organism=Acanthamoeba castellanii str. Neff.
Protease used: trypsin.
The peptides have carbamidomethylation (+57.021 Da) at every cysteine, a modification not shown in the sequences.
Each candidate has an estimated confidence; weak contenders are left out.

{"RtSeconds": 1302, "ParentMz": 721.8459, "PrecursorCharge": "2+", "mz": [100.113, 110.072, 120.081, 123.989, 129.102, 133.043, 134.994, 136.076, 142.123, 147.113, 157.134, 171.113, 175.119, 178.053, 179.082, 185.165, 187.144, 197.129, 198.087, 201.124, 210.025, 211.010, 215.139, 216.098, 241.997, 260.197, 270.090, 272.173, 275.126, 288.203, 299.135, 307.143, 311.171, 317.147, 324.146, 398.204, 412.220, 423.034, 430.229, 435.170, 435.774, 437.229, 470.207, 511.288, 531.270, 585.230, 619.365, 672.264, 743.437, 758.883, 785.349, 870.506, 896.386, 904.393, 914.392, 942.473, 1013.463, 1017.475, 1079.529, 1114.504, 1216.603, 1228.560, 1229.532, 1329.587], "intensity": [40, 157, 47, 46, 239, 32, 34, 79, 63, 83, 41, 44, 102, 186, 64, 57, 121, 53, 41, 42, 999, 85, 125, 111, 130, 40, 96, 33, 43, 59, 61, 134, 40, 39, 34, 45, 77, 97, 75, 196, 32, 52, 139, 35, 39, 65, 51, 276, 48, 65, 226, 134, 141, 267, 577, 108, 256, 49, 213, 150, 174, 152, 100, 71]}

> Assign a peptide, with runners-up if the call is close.
  ITNTVEISDYCK (confidence 99%)

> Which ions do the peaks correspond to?
129.102 y1-18, 133.043 immonium C(cam), 136.076 immonium Y, 147.113 y1, 187.144 a2, 197.129 b2-18, 215.139 b2, 299.135 int TNT-18, 307.143 y2, 311.171 b3-18, 317.147 int TNT, 412.220 b4-18, 430.229 b4, 470.207 y3, 511.288 b5-18, 585.230 y4, 672.264 y5, 785.349 y6, 896.386 y7-18, 914.392 y7, 1013.463 y8, 1114.504 y9, 1228.560 y10, 1329.587 y11

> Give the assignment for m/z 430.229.
What appears at m/z 430.229 is b4, namely the first 4 residues (ITNT), charge 1+.

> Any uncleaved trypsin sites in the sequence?
Zero missed sites.

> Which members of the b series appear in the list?
b2 and b4.